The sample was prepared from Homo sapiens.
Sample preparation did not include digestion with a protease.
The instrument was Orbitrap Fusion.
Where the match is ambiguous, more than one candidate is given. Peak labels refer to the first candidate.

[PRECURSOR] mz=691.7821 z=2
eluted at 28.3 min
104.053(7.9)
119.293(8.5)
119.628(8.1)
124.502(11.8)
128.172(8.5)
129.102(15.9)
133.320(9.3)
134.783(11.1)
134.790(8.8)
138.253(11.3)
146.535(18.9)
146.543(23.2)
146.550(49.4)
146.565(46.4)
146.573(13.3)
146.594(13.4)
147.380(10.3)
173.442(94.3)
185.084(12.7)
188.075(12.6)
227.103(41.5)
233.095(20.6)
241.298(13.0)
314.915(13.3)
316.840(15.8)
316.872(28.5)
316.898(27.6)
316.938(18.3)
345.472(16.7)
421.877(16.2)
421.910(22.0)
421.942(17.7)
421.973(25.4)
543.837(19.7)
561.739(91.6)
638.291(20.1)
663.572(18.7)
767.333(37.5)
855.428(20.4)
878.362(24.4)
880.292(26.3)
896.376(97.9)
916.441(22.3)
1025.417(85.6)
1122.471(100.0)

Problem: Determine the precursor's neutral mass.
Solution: Take the m/z, subtract 1.00728, multiply what remains by 2, and you get 1381.550 Da.

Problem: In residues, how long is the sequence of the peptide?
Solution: Length: 11 residues.

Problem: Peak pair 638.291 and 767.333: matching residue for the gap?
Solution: That is a gap of 129.042, so it matches glutamate (E) (residue mass 129.043).

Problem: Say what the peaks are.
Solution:
y5 638.29
y6 767.33
y7 896.38
y8 1025.42
y9 1122.47
y9 2+ 561.74
y7-H2O 878.36
a2 233.10
immonium M 104.05

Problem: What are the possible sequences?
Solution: MEPEEENGREY, 99%

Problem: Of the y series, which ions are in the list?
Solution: y5, y6, y7, y8 and y9.